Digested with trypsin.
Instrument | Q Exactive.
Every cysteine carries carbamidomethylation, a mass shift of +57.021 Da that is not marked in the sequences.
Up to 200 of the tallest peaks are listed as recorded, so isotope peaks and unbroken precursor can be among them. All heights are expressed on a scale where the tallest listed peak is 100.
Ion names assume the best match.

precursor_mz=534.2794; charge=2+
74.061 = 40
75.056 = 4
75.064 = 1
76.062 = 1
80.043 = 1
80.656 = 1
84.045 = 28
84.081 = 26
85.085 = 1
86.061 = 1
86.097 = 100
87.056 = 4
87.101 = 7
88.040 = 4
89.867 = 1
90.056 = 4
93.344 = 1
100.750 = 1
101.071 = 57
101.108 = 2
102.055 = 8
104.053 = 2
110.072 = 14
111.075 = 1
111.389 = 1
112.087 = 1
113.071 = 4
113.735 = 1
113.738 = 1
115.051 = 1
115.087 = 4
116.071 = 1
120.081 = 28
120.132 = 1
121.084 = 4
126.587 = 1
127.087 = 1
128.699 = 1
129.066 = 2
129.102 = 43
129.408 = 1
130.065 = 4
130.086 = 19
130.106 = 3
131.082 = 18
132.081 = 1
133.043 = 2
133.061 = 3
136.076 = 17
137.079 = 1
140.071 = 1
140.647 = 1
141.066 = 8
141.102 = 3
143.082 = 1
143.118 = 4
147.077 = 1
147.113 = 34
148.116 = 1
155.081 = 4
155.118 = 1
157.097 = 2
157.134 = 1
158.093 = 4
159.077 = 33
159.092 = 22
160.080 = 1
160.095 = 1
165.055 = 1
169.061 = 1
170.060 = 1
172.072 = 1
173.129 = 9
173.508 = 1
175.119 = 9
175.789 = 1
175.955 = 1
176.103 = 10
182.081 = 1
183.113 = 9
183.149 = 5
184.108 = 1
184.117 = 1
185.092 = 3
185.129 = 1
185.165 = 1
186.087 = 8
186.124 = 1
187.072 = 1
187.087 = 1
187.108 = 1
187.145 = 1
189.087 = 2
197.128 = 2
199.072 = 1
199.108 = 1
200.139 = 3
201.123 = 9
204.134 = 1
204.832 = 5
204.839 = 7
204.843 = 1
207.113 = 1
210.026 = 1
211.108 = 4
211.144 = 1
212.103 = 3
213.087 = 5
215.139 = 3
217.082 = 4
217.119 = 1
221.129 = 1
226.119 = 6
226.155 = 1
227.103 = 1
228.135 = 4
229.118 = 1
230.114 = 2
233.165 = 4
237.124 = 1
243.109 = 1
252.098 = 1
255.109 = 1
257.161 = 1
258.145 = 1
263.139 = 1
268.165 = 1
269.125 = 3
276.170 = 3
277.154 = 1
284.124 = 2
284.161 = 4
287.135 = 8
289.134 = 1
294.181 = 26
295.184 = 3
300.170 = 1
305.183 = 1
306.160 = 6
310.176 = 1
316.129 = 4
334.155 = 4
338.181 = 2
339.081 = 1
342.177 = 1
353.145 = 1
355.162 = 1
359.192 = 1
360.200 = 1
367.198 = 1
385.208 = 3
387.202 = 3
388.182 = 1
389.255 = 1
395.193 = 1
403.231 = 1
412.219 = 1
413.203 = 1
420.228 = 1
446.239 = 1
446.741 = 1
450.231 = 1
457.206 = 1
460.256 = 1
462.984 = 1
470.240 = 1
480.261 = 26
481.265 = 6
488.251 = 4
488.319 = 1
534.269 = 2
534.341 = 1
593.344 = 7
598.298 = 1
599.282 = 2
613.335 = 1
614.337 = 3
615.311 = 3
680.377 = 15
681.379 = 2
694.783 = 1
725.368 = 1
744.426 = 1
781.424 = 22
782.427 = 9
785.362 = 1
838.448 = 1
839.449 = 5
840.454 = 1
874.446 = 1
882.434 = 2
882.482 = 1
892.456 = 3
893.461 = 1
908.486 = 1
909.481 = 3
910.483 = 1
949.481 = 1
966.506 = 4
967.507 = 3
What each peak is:
y1+ 147.113
y2+ 294.181
y3+ 480.261
y4+ 593.344
y5+ 680.377
y6+ 781.424
y7+ 909.481
y8+ 966.506
b2+ 159.077
b3+ 287.135
b4+ 388.182
y1-H2O+ 129.102
y1-NH3+ 130.086
y2-H2O+ 276.170
y2-NH3+ 277.154
y7-NH3+ 892.456
y7-H2O++ 446.239
y8-NH3+ 949.481
b2-H2O+ 141.066
b3-H2O+ 269.125
b5-H2O+ 457.206
a1+ 74.061
a2+ 131.082
int GQ-CO 158.093
int SI-CO 173.129
int SI-H2O 183.113
int GQ 186.087
int TS 189.087
int SI 201.123
int QT-H2O 212.103
int QT 230.114
int IW 300.170
int WF-CO 306.160
int WF 334.155
int SIW 387.202
int TSIW 488.251
int SIWF 534.269
imm. Q-NH3 84.045
imm. K-NH3 84.081
imm. L/I 86.097
imm. Q 101.071
imm. K 101.108
imm. F 120.081
imm. W 159.092
a1+ iso1 75.064
imm. K-NH3 iso1 85.085
imm. L/I iso1 87.101
imm. F iso1 121.084
y1+ iso1 148.116
b2+ iso1 160.080
imm. W iso1 160.095
int SI-H2O iso1 184.117
y2+ iso1 295.184
y7-H2O++ iso1 446.741
y3+ iso1 481.265
y5+ iso1 681.379
y6+ iso1 782.427
y7-NH3+ iso1 893.461
y7+ iso1 910.483
y8+ iso1 967.507
Putative IDs:
1. TGQTSIWFK, very strong, 99%
PTMs: none
Chemical formula: C50H74N12O14
Precursor mass error: -0.5 ppm
Explained intensity: 70%
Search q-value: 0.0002
Observed mass: 1066.544 Da